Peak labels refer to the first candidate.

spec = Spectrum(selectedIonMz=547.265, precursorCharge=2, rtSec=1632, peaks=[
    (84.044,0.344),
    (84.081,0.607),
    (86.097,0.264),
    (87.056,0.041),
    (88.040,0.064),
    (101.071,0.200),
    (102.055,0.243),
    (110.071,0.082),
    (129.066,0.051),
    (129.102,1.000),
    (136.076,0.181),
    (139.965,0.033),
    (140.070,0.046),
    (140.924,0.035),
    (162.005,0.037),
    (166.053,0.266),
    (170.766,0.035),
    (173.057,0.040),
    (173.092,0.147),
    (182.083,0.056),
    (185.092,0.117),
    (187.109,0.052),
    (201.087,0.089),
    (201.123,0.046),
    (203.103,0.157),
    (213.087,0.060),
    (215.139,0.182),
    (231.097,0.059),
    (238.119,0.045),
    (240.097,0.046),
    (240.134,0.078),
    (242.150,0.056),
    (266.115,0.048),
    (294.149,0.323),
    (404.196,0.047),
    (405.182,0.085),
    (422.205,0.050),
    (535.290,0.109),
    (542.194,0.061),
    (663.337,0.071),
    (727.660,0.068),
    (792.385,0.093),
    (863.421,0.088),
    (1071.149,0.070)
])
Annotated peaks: 166.053 (y1 +M[Oxidation]), 294.149 (y2 +K), 422.205 (y3 +Q), 535.290 (y4 +L), 663.337 (y5 +Q), 792.385 (y6 +E), 863.421 (y7 +A), 231.097 (b2 +ET), 404.196 (y3-H2O), 405.182 (y3-NH3), 213.087 (b2-H2O), 102.055 (a1), 203.103 (a2), 84.044 (Imm-E-H2O), 84.081 (Imm-K-NH3), 86.097 (Imm-L/I), 101.071 (Imm-Q)
Best candidate: ETAEQLQKM[Oxidation] (firm)
Share of listed intensity explained: 52%
Cleavages seen: 7 of 8
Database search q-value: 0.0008
Observed mass: 1092.515 Da
Order not shown by the fragments: E1-T2

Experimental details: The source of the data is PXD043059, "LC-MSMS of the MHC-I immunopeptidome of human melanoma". Organism: Homo sapiens. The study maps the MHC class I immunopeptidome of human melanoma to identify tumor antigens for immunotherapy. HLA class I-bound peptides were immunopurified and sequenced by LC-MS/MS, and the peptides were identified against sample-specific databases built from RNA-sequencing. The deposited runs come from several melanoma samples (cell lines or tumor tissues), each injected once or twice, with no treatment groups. No enzymatic digestion preceded the measurement of these peptides. Instrument of acquisition: orbitrap.